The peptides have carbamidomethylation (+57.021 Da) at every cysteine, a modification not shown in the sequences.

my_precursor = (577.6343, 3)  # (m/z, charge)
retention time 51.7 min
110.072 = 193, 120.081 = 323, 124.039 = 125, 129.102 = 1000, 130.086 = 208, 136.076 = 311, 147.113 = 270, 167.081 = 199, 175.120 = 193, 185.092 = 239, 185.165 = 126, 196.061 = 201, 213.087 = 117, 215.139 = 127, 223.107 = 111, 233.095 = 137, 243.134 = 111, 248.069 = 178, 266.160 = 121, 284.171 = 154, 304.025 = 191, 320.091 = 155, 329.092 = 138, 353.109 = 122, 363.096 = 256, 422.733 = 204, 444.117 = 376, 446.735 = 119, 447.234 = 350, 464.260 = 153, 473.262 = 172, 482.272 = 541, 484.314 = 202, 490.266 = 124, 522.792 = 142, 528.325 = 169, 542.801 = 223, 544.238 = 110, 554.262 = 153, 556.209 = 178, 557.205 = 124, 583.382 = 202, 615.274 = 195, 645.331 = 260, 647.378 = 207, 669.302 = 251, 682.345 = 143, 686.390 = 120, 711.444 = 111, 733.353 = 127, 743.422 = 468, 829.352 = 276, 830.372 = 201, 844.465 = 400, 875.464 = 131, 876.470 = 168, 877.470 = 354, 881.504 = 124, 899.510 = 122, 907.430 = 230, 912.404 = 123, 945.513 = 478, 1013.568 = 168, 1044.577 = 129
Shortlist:
1) QGCDLIVTTGGTGPAKR (confidence 90%)
Mods: only the fixed ones
Error: +1.7 ppm
Intensity explained: 27%
Bond coverage: 7 of 16
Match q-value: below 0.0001
Precursor neutral mass: 1729.881 Da
Order not fixed by the main ion series: Q1-I6, G11-T12, G13-K16
Interpreted peaks: 175.120 y(1)+, 329.092 b(3)-NH3+, 422.733 y(9)++, 444.117 b(4)-NH3+, 464.260 y(10)-H2O++, 473.262 y(10)++, 522.792 y(11)++, 528.325 y(5)+, 556.209 b(5)-H2O+, 557.205 b(5)-NH3+, 669.302 b(6)-H2O+, 686.390 y(7)+, 743.422 y(8)+, 844.465 y(9)+, 945.513 y(10)+, 1044.577 y(11)+

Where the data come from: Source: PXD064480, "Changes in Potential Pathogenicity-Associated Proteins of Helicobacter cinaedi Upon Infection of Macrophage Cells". Species: Helicobacter cinaedi CCUG 18818 = ATCC BAA-847. Experimental condition: strain: ATCC BAA-847. Enzyme: trypsin. The instrument used was Q Exactive HF.